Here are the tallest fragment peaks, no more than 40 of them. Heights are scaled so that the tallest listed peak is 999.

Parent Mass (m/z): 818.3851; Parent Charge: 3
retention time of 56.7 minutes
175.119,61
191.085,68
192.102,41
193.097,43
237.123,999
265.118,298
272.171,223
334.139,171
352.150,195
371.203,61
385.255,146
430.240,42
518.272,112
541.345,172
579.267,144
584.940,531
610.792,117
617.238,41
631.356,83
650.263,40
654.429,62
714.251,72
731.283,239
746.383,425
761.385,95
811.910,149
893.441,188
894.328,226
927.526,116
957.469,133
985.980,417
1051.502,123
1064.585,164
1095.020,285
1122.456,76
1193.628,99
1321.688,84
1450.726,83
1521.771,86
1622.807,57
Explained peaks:
y(1) 175.119
a(2) 237.123
b(2) 265.118
y(2) 272.171
b(3)-H2O 334.139
b(3) 352.150
y(3) 385.255
y(5) 541.345
b(7)-H2O 650.263
y(6) 654.429
y(14)++ 761.385
y(15)++ 811.910
y(16)++ 893.441
y(9) 927.526
y(18)++ 957.469
y(19)++ 985.980
y(20)++ 1051.502
y(10) 1064.585
y(21)++ 1095.020
y(11) 1193.628
y(12) 1321.688
y(13) 1450.726
y(14) 1521.771
y(15) 1622.807
Proposed peptide: TYSMGGAYTAEQEHDSAIGVIPR (confidence 0.99)
Calculated monoisotopic mass: 2452.1329 Da | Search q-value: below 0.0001 | Protein match: Chromosome-associated kinesin KIF4 (Kif4, P33174) | Species: Mus musculus | Precursor neutral mass: 2452.133 Da

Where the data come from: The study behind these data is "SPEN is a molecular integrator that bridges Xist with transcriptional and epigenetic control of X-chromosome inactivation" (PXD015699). The sample under study is from Mus musculus. Sample details: material: nuclear extract; extract: GFP-trap immunoprecipitate. Protein digestion was performed with trypsin. The peptide ions were fragmented by HCD; the mass spectrometer was Q Exactive HF-X.